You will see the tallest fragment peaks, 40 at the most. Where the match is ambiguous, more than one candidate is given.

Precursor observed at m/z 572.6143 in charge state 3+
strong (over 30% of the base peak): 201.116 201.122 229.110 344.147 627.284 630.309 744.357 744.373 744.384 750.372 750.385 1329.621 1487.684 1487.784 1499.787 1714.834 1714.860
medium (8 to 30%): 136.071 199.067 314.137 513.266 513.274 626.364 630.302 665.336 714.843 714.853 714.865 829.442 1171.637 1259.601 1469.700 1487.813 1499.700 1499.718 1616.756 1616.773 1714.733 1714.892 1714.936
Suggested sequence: VEDLSTCNDLIAKHGT
Match probability: 90%
Mods: none | Chemical formula: C71H118N20O27S | Mass error: +0.9 ppm | Bonds covered: 7 of 15 | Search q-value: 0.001 | Protein: Oxysterol-binding protein 1 (OSBP, P22059) | Species: Homo sapiens | Precursor neutral mass: 1714.821 Da
Peaks accounted for: 201.122 a2+; 229.110 b2+; 314.137 y3+; 344.147 b3+; 513.274 y5+; 626.364 y6+; 627.284 b6-H2O+; 630.309 y12++; 744.357 y14++; 1259.601 y12+; 1469.700 y14-H2O+; 1487.684 y14+; 1616.756 y15+

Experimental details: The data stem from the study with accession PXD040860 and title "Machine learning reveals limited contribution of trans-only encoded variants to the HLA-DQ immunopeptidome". This sample is of Homo sapiens origin. Experimental condition: run type: fraction series; strain: IHW09060; material: HLA-homozygous B lymphoblastoid cells; medium: RPMI with 15% fetal bovine serum and sodium pyruvate; extract: HLA-DQ-bound peptides (SPVL3 antibody affinity eluate); fraction: RP-HPLC fraction 19. Digestion: none; peptides measured without protease treatment. MS used: TripleTOF 5600.